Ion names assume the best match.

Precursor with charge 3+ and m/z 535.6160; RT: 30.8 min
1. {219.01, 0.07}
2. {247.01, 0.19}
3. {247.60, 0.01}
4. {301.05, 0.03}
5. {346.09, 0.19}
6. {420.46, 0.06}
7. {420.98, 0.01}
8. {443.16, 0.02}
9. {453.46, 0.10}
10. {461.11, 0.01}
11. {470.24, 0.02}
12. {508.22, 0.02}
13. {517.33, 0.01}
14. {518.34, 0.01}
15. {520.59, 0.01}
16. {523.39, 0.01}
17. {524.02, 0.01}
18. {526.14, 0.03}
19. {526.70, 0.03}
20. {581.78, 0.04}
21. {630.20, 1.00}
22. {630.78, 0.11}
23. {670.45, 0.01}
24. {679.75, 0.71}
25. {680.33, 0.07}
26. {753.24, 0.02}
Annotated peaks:
* 630.20 = y11++
* 420.46 = y11+++
* 679.75 = y12++ +V
* 453.46 = y12+++
* 247.01 = b2 +VF
* 346.09 = b3 +V
* 219.01 = a2
Possible peptides:
* VFVPPRDGFFGNPR | strong
Mods: none | Elemental formula: C76H109N21O18 | Precursor error: +0.1 ppm | Bonds covered: 2 of 13 | Measured neutral mass: 1603.826 Da | Cleavage: one end was not made by the enzyme | Stretches of unproven order: V1-F2, P4-R14

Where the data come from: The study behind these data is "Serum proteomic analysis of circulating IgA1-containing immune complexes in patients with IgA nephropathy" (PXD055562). Organism of origin: Homo sapiens. Digestion of the proteins employed trypsin. Which instrument? LTQ Orbitrap Velos. Fragment masses are of low resolution, good to about 0.5 m/z.